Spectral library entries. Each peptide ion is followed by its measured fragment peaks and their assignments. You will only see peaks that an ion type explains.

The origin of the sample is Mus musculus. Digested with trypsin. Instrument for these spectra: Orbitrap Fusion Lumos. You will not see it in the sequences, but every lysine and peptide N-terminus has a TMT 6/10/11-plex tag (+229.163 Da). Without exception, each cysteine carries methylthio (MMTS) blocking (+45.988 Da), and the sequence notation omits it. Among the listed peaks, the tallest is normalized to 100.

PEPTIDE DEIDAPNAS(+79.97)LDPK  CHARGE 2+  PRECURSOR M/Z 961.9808
m/z 230.170 (I 18) = intact tag,
m/z 345.197 (I 8) = b1,
m/z 376.276 (I 7) = y1,
m/z 446.245 (I 5) = a2,
m/z 455.318 (I 1) = y2-H2O,
m/z 473.329 (I 100) = y2,
m/z 474.240 (I 15) = b2,
m/z 559.329 (I 2) = a3,
m/z 587.324 (I 7) = b3,
m/z 588.356 (I 3) = y3,
m/z 684.341 (I 2) = b4-H2O,
m/z 701.440 (I 1) = y4,
m/z 702.351 (I 51) = b4,
m/z 745.393 (I 3) = a5,
m/z 755.377 (I 1) = b5-H2O,
m/z 770.461 (I 2) = y5-H3PO4,
m/z 773.388 (I 23) = b5,
m/z 841.498 (I 2) = y6-H3PO4,
m/z 870.441 (I 1) = b6,
m/z 912.990 (I 28) = precursor-H3PO4²⁺,
m/z 956.489 (I 1) = a7,
m/z 984.483 (I 5) = b7,
m/z 1052.594 (I 6) = y8-H3PO4,
m/z 1055.521 (I 2) = b8,
m/z 1123.630 (I 5) = y9-H3PO4,
m/z 1124.542 (I 2) = b9-H3PO4,
m/z 1237.625 (I 1) = b10-H3PO4,
m/z 1238.657 (I 1) = y10-H3PO4,
m/z 1352.652 (I 17) = b11-H3PO4
Confidence: 0.99

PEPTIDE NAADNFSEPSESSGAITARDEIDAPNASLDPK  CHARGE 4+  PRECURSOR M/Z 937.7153
m/z 102.055 (I 2) = immonium E,
m/z 120.081 (I 6) = immonium F,
m/z 157.097 (I 1) = internal-PS-CO,
m/z 167.081 (I 3) = internal-PS-H2O,
m/z 173.092 (I 2) = internal-TA,
m/z 184.108 (I 2) = internal-PN-CO,
m/z 185.092 (I 2) = internal-PS,
m/z 199.071 (I 2) = internal-SE-H2O,
m/z 212.103 (I 9) = internal-PN,
m/z 217.082 (I 1) = internal-SE,
m/z 230.170 (I 9) = intact tag,
m/z 237.168 (I 4) = y2²⁺,
m/z 283.140 (I 6) = internal-APN,
m/z 296.124 (I 4) = internal-SEP-H2O,
m/z 314.135 (I 3) = internal-SEP,
m/z 344.213 (I 3) = b1,
m/z 370.172 (I 2) = internal-PNAS,
m/z 376.276 (I 10) = y1,
m/z 387.256 (I 1) = a2,
m/z 401.167 (I 2) = internal-SEPS,
m/z 415.251 (I 5) = b2,
m/z 473.329 (I 100) = y2,
m/z 486.288 (I 6) = b3,
m/z 535.806 (I 3) = y8²⁺,
m/z 588.356 (I 12) = y3,
m/z 598.284 (I 3) = internal-PNASLD,
m/z 601.315 (I 14) = b4,
m/z 701.440 (I 5) = y4,
m/z 715.358 (I 16) = b5,
m/z 788.472 (I 7) = y5,
m/z 834.432 (I 3) = a6,
m/z 859.509 (I 2) = y6,
m/z 862.426 (I 8) = b6,
m/z 931.447 (I 4) = b7-H2O,
m/z 949.458 (I 7) = b7,
m/z 1050.505 (I 4) = a8,
m/z 1060.490 (I 4) = b8-H2O,
m/z 1063.577 (I 8) = y18²⁺,
m/z 1070.605 (I 3) = y8,
m/z 1078.500 (I 26) = b8,
m/z 1141.641 (I 1) = y9,
m/z 1190.050 (I 1) = b21²⁺,
m/z 1190.549 (I 3) = b21²⁺ 13C,
m/z 1295.599 (I 2) = b23-NH3²⁺,
m/z 1304.104 (I 7) = b23²⁺,
m/z 1304.606 (I 19) = b23²⁺ 13C,
m/z 1339.624 (I 3) = b24²⁺
Confidence: 0.99